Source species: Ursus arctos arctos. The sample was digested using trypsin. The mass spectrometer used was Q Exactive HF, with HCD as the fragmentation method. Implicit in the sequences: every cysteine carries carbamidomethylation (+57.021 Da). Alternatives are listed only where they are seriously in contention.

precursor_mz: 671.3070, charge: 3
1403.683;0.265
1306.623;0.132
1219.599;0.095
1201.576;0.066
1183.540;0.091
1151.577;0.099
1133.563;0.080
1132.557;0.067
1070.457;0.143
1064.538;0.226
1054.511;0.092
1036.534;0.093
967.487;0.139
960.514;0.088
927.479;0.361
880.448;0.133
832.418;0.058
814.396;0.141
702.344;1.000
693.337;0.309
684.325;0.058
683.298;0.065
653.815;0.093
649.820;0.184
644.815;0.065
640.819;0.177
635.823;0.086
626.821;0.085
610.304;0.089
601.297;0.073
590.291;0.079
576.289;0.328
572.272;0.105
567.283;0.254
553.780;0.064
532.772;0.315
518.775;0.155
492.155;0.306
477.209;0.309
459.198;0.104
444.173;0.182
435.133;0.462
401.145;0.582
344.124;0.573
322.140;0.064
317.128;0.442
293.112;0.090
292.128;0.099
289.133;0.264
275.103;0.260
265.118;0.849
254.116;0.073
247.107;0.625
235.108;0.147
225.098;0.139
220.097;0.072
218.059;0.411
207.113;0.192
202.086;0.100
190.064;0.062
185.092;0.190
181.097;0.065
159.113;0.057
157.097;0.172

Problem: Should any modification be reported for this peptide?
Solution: Negative.

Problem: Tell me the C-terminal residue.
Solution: Residue: serine (S).

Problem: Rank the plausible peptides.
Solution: EYCGVPSSGDKELLHSFS (high, 99%)

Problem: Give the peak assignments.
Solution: {"y4": 477.209, "y5 +L": 590.291, "y7 +EL": 832.418, "y8 +K": 960.514, "y10 +GD": 1132.557, "y11 +S": 1219.599, "y11 2+": 610.304, "y12 +S": 1306.623, "y12 2+": 653.815, "y13 +P": 1403.683, "y13 2+": 702.344, "b2 +EY": 293.112, "y2-H2O": 235.108, "y3-H2O": 322.140, "y4-H2O": 459.198, "y11-H2O": 1201.576, "y11-H2O 2+": 601.297, "y12-H2O 2+": 644.815, "y13-H2O 2+": 693.337, "b2-H2O": 275.103, "b3-H2O": 435.133, "b4-H2O": 492.155, "a2": 265.118, "internal GV": 157.097, "internal PS": 185.092, "internal CG-CO": 190.064, "internal CG": 218.059, "internal HS": 225.098, "internal CGV": 317.128, "internal PSSGD": 444.173, "y10 13C": 1133.563}